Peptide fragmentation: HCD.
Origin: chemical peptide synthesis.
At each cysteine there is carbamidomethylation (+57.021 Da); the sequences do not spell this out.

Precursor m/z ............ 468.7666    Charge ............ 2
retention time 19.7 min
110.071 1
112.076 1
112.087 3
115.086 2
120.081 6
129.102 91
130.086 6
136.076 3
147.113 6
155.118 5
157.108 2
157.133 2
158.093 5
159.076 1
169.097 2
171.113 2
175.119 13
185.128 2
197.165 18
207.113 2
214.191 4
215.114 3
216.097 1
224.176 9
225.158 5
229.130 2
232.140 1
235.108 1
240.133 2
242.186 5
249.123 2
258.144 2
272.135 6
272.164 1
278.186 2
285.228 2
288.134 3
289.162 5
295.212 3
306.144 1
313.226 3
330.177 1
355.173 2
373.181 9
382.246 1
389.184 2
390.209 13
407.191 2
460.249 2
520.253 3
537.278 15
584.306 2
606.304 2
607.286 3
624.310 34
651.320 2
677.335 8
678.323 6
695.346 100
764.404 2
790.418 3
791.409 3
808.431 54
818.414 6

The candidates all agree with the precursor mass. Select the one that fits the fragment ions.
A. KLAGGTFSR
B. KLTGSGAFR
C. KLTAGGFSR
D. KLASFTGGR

Candidate D. Matched ions (b and y): 6 for A, 5 for B, 4 for C and 10 for D.

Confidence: high, 99%
Fragment annotation:
y7+ 695.346
y8+ 808.431
y6+ 624.310
y5+ 537.278
y1+ 175.119
y4+ 390.209
y4-NH3+ 373.181
b2-H2O+ 224.176
y7-H2O+ 677.335
imm F 120.081
y7-NH3+ 678.323
y3-NH3+ 272.135
y1-NH3+ 158.093
b2-NH3+ 225.158
y3+ 289.162
b2+ 242.186
a2+ 214.191
y8-H2O+ 790.418
imm R-NH3 112.087
y8-NH3+ 791.409
internal ASF-H2O 288.134
b3-H2O+ 295.212
y5-NH3+ 520.253
y6-NH3+ 607.286
b3+ 313.226
y2-NH3+ 215.114
internal LA 185.128
y6-H2O+ 606.304
a3+ 285.228
internal ASFT 407.191
precursor-NH3++ 460.249
internal FT 249.123
internal LA-CO 157.133
y1-H2O+ 157.108
internal SF-CO 207.113
internal SF 235.108
y2+ 232.140
b4-H2O+ 382.246
internal ASF 306.144
internal TGG 216.097
internal AS 159.076